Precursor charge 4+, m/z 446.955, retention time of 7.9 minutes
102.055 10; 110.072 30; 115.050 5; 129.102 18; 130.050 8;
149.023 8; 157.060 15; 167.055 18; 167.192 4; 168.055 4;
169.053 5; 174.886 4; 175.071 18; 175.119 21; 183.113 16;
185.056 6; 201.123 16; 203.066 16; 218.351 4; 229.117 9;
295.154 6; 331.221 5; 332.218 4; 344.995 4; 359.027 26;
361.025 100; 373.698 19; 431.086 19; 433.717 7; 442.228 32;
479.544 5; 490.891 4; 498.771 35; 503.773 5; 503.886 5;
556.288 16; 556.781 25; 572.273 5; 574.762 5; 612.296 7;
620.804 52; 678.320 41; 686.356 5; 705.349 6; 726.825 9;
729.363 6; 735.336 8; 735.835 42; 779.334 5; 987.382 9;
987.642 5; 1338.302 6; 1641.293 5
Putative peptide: LN[Deamidated]SNDEDIHTANERR (medium) or LNSN[Deamidated]DEDIHTANERR (very low)
The site of the modification is ambiguous.
Protein match: Argininosuccinate lyase (ASL, P04424)
Position in protein: 81-95
Species: Homo sapiens
Fragment annotation, assuming the first: E immonium = 102.06, H immonium = 110.07, internal N[Deamidated]S-28 = 175.07, y1 = 175.12, internal N[Deamidated]S-18 = 185.06, a2 = 201.12, internal N[Deamidated]S = 203.07, b2 = 229.12, y7(3+) = 295.15, y2 = 331.22, y6(2+) = 373.70, y7-17(2+) = 433.72, y7(2+) = 442.23, y8(2+) = 498.77, y9(2+) = 556.29, y10-17(2+) = 612.30, y10(2+) = 620.80, y11(2+) = 678.32, y12-17(2+) = 726.83, y6-17 = 729.36, y12(2+) = 735.34

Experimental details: The sample analysed here came from Homo sapiens. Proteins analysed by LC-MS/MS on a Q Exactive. Proteins were cut into peptides with trypsin. MS2 fragmentation method: HCD.